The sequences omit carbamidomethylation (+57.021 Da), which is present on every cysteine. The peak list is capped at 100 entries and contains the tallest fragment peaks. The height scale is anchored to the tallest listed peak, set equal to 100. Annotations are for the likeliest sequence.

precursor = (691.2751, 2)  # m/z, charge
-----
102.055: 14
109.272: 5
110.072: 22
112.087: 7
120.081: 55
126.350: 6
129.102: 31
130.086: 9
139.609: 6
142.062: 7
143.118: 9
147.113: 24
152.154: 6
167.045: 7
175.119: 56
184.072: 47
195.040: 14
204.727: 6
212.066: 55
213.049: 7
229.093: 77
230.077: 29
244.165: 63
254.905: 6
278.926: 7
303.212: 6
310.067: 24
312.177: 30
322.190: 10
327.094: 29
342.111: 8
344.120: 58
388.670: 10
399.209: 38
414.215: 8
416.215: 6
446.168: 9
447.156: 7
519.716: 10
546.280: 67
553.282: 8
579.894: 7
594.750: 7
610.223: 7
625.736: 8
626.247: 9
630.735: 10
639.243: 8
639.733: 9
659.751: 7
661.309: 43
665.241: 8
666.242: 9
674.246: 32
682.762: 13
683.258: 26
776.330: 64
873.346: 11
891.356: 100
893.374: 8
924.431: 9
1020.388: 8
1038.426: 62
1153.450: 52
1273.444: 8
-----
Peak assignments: {"175.119": "y1 +R", "312.177": "y2 +H", "399.209": "y3 +S", "546.280": "y4 +F", "661.309": "y5 +D", "776.330": "y6 +D", "388.670": "y6 2+", "891.356": "y7 +D", "1038.426": "y8 +F", "519.716": "y8 2+", "1153.450": "y9 +D", "229.093": "b2 +NN", "344.120": "b3 +D", "873.346": "y7-H2O", "625.736": "y10-NH3 2+", "212.066": "b2-NH3", "327.094": "b3-NH3", "682.762": "parent-NH3 2+", "230.077": "ND internal", "110.072": "immonium H", "112.087": "immonium R-NH3", "120.081": "immonium F"}
Putative peptide: NNDFDDDFSHR
ID confidence: 99%
Mods: none; Chemical formula: C57H76N18O23; Monoisotopic mass: 1380.5331 Da; Error: +1.9 ppm; Share of listed intensity explained: 63%; Source protein: Deoxynucleotidyltransferase terminal-interacting protein 2 (DNTTIP2, Q5QJE6); Protein's organism: Homo sapiens; Residues the ladder does not order: none

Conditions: Organism of origin: Homo sapiens. Recorded for this sample: material: peripheral blood mononuclear cell nuclear extract; treatment: none (nuclear proteome); extract: nuclear extract, FASP digest; method: label-free, SAX fractionation; fraction: SAX pH 4. Fragment ions were generated by HCD.